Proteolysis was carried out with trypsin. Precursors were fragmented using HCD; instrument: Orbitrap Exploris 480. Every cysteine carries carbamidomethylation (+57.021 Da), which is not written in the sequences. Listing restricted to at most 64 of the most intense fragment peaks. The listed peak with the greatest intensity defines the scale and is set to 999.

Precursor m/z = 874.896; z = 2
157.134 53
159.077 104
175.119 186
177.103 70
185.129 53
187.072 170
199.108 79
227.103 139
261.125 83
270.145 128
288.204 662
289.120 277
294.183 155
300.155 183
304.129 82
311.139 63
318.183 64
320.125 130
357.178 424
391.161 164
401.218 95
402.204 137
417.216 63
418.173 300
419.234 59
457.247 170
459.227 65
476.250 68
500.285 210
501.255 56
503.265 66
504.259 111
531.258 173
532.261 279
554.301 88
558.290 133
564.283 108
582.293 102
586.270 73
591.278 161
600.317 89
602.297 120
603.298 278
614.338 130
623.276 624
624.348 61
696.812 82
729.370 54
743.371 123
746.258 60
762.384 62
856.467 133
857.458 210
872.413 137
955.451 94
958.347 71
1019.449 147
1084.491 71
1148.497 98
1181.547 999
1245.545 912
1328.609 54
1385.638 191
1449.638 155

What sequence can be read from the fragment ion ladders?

The precursor m/z of 874.896 at charge 2+ translates to a neutral mass of 1747.777 Da.

The y series is read from the C-terminus and starts from water plus a proton (19.018):
y1 175.119: +156.101 = R
y2 288.204: +113.085 = L/I
y4 500.285: +212.081 = tentatively D + P, order unknown
y6 743.371: +243.086 = tentatively D + Q, or E + N, or G + W, order unknown
y7 872.413: +129.042 = E
y8 1019.449: +147.036 = M(+15.99)
y9 1148.497: +129.048 = E
y10 1245.545: +97.048 = P
y12 1449.638: +204.093 = tentatively F + G, order unknown
Taking the last y ion from MH+ leaves 299.15 = tentatively L/I + W, order unknown

b ladder, starting at 1.007 for a proton, read from the N-terminus:
b(n) 187.072: +186.065 = tentatively W, or A + D, or E + G, order unknown
b(n) 300.155: +113.083 = L/I
b(n) 357.178: +57.023 = G

Given the precursor mass, the b ion at 357.178 and the y ion at 1245.545 break bonds that are 147.07 apart: F

The steps fix <186.065>LGFPEM(ox)E<243.086><212.081>LR, where a mass stands for residues that they leave open. L = Leu or Ile.

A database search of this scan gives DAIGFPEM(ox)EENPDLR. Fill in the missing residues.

DA weighs 186.064, for the gap of 186.065.
EN weighs 243.086, for the gap of 243.086.
PD weighs 212.080, for the gap of 212.081.
Whole peptide: calculated 1747.772 Da, measured 1747.777.

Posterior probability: 99%
Annotated peaks: y1 at 175.119 | y2 at 288.204 | y4 at 500.285 | y6 at 743.371 | y7 at 872.413 | y8 at 1019.449 | y9 at 1148.497 | y10 at 1245.545 | y10^2+ at 623.276 | y11^2+ at 696.812 | y12 at 1449.638 | b2 at 187.072 | b3 at 300.155 | b4 at 357.178 | y8-64 at 955.451 | y9-64 at 1084.491 | y10-64 at 1181.547 | y10-64^2+ at 591.278 | y11-64 at 1328.609 | y12-64 at 1385.638 | a2 at 159.077 | internal-IGF at 318.183